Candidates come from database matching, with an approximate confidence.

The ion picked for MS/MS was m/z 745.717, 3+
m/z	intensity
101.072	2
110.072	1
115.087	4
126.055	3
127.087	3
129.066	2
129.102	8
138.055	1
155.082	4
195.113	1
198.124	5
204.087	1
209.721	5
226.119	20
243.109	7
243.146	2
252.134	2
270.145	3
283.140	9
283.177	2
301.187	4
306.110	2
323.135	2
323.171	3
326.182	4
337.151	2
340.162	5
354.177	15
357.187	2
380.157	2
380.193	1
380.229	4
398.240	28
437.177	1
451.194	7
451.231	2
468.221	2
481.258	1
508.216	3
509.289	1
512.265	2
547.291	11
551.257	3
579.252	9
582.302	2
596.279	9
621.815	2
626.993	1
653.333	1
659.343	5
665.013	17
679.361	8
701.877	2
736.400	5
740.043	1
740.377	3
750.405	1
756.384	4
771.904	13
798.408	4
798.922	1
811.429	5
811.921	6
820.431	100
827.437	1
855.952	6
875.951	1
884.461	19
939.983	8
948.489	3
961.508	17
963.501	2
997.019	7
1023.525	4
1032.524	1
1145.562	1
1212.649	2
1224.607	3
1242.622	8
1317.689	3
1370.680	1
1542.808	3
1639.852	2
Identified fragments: y3 at 301.187, y4 at 398.240, y8 at 736.400, y10 at 961.508, y10²⁺ at 481.258, y14 at 1317.689, y14²⁺ at 659.343, y16 at 1542.808, y16²⁺ at 771.904, y17 at 1639.852, y17²⁺ at 820.431, y18²⁺ at 855.952, y19²⁺ at 884.461, y20²⁺ at 948.489, y21²⁺ at 997.019, y21³⁺ at 665.013, b2 at 129.066, b3 at 243.109, b4 at 340.162, b5 at 468.221, b7 at 596.279, y1-H2O at 129.102, y3-H2O at 283.177, y4-H2O at 380.229, y17-H2O²⁺ at 811.429, y17-NH3²⁺ at 811.921, y20-NH3²⁺ at 939.983, b4-NH3 at 323.135, b5-NH3 at 451.194, b6-NH3 at 508.216, b7-NH3 at 579.252, a2 at 101.072, prec-NH3³⁺ at 740.043, internal GP-CO at 127.087, internal GP at 155.082, internal PP at 195.113, internal PQ-CO at 198.124, internal PQ at 226.119, internal NK at 243.146, internal GPP at 252.134, internal PQG at 283.140, internal PPQ at 323.171, internal PQGA at 354.177, internal GGNK at 357.187, internal PPQG at 380.193, internal PQGAP at 451.231, internal PPQGGN at 551.257, internal PQGGNK at 582.302
Potential peptides:
  AGNPQGAPPQGGNKPQGPPSPPGK (99%)
PTMs: none; Species: Homo sapiens; Order not fixed by the main ion series: A1-G2, P9-Q10, G11-K14, P15-Q16, G17-S20, P22-K24

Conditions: The sample comes from Homo sapiens. Conditions of this sample: material: stimulated saliva; extract: LysC and trypsin digest; method: nano-LC C18 reversed phase, Q Exactive HF, top12 DDA HCD. Fragmented by HCD.